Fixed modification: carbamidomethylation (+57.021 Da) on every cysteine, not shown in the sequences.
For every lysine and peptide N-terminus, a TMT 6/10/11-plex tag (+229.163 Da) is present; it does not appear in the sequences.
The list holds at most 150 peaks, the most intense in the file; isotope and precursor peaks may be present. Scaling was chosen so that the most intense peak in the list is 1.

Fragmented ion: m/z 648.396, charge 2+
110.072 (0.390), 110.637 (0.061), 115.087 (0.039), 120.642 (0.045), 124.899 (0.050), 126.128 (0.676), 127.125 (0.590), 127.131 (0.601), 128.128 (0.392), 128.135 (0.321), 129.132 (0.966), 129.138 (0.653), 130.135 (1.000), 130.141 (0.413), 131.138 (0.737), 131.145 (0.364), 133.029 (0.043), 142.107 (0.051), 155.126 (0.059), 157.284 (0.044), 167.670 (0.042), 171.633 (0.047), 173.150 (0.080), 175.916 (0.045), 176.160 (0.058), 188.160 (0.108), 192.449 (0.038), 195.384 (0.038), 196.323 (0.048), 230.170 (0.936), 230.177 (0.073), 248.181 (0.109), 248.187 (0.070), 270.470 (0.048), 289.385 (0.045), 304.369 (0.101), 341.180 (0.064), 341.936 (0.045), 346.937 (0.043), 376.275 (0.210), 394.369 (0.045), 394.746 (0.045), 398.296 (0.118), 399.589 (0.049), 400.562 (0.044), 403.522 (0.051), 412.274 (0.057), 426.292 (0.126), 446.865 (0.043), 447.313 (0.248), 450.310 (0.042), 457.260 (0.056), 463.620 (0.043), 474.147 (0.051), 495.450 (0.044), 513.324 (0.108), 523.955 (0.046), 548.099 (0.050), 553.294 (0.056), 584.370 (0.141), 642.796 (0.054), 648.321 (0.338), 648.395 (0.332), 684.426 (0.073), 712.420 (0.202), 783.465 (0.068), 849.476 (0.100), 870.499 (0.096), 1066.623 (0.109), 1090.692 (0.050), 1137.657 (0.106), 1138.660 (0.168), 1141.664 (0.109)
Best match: PVSAQHAK (confident, 98%)
Mods: only the fixed ones | Monoisotopic mass: 1294.7763 Da | Cleavages seen: 5 of 7 | From protein: Polypyrimidine tract-binding protein 1 (PTBP1, P26599) | Organism: Homo sapiens | Precursor neutral mass: 1294.777 Da
Ions assigned: y1 at 376.275, y2 at 447.313, y5 at 783.465, y6 at 870.499, b2 at 426.292, b3 at 513.324, b5 at 712.420, b6 at 849.476, a2 at 398.296, a5 at 684.426, parent^2 at 648.395, H immonium at 110.072, tag ion at 230.170, reporter at 126.128, reporter at 127.125, reporter at 127.131, reporter at 128.128, reporter at 128.135, reporter at 129.132, reporter at 129.138, reporter at 130.135, reporter at 130.141, reporter at 131.138, reporter at 131.145

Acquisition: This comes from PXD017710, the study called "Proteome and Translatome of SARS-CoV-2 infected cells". The sample under study is from Homo sapiens. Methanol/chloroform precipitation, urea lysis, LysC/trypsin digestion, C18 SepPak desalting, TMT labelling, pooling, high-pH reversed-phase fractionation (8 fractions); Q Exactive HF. Experimental condition: run type: fraction series; material: cells; fraction: 8. The protease used was trypsin. The instrument in this experiment was Q Exactive HF; ions were fragmented by HCD.